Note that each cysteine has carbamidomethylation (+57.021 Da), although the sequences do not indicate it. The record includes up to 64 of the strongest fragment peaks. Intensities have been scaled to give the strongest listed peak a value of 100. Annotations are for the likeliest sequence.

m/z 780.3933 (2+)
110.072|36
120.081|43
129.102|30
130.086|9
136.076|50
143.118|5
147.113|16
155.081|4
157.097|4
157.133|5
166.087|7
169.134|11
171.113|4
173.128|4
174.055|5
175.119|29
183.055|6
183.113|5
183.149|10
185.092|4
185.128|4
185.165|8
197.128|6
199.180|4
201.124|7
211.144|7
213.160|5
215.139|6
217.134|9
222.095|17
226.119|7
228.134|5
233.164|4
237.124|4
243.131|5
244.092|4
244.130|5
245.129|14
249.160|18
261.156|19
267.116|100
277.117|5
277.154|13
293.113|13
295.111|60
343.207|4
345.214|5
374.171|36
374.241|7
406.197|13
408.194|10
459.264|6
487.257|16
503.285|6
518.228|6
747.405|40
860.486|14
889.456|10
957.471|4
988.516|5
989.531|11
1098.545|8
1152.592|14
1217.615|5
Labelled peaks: 267.12 (a2); 295.11 (b2); 136.08 (imm. Y); 120.08 (imm. F); 747.41 (y6); 374.17 (internal-PFE); 129.10 (y1-H2O); 261.16 (y2); 249.16 (internal-YI-CO); 147.11 (y1); 487.26 (internal-ELPF); 245.13 (internal-PF); 860.49 (y7); 1152.59 (y9); 293.11 (internal-YE); 277.15 (internal-YI); 406.20 (internal-IYE); 989.53 (y8); 183.15 (internal-LP-CO); 408.19 (b3); 217.13 (internal-PF-CO); 130.09 (y1-NH3); 374.24 (y3); 211.14 (internal-LP); 503.29 (y4); 277.12 (internal-FE); 228.13 (internal-IN); 244.13 (y2-NH3)
Possible peptides:
1. MYIYELPFEINK, 99%
Modified residues: none
Molecular formula: C75H110N14O20S
Calculated mass: 1558.7742 Da
Intensity explained: 69%
Bonds covered: 9 of 11
Precursor neutral mass: 1558.772 Da
Stretches of unproven order: M1-Y2, P7-F8

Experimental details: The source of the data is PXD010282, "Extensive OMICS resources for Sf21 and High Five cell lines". Organisms in this study: Spodoptera frugiperda and Trichoplusia ni. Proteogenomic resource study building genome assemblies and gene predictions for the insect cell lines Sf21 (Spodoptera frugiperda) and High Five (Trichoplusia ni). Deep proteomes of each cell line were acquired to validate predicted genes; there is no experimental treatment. The sample: strain: Sf21; material: cells; extract: tryptic peptides, high pH reversed-phase prefractionated; method: MaxQuant Andromeda peak list, HCD FTMS. The proteins had been digested by trypsin. The software merged each recognised isotope cluster into one peak at charge 1.